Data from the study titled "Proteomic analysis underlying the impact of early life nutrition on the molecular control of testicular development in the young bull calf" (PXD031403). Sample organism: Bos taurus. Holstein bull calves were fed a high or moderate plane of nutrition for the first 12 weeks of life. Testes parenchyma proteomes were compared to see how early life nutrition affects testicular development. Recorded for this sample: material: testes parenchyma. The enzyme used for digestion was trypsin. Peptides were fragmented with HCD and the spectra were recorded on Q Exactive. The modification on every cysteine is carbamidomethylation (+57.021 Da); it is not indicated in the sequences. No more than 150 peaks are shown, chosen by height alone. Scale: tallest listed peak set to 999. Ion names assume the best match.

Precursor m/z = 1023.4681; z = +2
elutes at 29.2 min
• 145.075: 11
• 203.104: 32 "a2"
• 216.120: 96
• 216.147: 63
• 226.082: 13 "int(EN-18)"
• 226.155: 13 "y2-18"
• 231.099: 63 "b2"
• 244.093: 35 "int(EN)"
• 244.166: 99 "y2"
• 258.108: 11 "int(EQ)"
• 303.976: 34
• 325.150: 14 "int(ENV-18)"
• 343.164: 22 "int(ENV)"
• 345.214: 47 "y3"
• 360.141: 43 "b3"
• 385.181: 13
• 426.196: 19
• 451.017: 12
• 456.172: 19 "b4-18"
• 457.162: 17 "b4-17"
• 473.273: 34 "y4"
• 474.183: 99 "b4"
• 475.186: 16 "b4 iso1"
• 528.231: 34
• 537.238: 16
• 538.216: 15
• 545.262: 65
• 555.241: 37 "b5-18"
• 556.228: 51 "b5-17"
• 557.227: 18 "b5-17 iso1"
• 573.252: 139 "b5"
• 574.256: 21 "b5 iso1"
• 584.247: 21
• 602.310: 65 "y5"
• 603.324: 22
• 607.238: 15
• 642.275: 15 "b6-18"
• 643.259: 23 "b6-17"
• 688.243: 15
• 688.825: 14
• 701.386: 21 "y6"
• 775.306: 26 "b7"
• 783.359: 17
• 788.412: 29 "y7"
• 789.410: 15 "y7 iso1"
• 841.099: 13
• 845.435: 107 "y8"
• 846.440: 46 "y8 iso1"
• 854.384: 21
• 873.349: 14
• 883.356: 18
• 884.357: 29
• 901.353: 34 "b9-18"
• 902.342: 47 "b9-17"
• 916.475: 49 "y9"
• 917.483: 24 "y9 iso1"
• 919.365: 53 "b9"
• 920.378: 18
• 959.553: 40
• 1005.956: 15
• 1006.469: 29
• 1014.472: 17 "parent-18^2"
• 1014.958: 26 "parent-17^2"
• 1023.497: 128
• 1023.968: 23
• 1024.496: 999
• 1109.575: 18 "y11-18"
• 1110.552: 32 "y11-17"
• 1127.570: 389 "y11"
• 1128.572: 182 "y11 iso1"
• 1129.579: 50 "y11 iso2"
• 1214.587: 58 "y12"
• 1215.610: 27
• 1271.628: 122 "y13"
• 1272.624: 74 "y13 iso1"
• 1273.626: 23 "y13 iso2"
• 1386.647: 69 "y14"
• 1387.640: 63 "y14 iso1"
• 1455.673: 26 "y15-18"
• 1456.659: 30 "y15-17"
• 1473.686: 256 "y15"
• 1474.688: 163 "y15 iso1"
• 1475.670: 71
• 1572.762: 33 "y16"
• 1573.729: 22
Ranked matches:
* TEENVSDGSPNAGSVEQTPK, probability 0.99
Modified residues: none
Formula: C82H132N24O37
Monoisotopic mass: 2044.9185 Da
Error: +1.5 ppm
Bonds covered: 16 of 19
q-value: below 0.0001
Taxon: Bos taurus
Observed mass: 2044.922 Da